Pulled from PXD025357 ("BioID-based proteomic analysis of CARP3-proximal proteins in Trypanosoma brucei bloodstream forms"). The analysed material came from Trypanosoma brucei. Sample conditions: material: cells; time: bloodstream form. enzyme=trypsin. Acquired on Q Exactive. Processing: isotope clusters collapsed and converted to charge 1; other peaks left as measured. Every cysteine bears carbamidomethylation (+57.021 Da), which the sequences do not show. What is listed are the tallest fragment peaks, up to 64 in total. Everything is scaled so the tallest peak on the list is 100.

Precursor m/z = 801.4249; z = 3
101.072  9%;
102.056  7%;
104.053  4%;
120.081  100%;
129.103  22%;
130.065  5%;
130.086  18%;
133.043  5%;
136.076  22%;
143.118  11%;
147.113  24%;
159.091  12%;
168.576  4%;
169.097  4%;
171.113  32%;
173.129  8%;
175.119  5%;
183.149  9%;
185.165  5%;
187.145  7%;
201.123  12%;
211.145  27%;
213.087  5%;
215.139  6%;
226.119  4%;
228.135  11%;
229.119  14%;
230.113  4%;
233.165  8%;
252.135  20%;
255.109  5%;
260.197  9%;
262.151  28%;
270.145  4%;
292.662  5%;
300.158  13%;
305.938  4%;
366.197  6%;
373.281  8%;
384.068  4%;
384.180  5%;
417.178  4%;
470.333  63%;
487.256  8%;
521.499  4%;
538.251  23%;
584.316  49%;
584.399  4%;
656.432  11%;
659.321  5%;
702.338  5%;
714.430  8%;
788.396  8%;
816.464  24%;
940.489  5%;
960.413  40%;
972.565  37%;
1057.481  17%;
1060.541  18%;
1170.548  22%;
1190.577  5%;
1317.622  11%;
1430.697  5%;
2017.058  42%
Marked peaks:
ion	m/z
y1	147.113
y2	260.197
y3	373.281
y3^2+	187.145
y4	470.333
y6	656.432
y7	816.464
y9	972.565
b6	702.338
b8	960.413
b9	1057.481
b10	1170.548
b11	1317.622
b11^2+	659.321
b12	1430.697
y1-18	129.103
y1-17	130.086
internal IG-28	143.118
internal IG	171.113
internal PL-28	183.149
internal PL	211.145
internal EPLF	487.256
E immonium	102.056
F immonium	120.081
C(cam) immonium	133.043
Putative IDs:
1) LRESTDEEPLFIGVCSVPLIK, 0.99
Modified residues: only the fixed ones; Error: -1.4 ppm; Matched intensity: 56%; Bonds covered: 12 of 20; Protein: Flagellar attachment zone protein 1 conserved domain-containing protein (TB927.1.4310, Q4GYE7); Protein positions: 38-58; Species: Trypanosoma brucei; Precursor neutral mass: 2401.253 Da; Residues the ladder does not order: L1-D6, G13-V14, S16-V17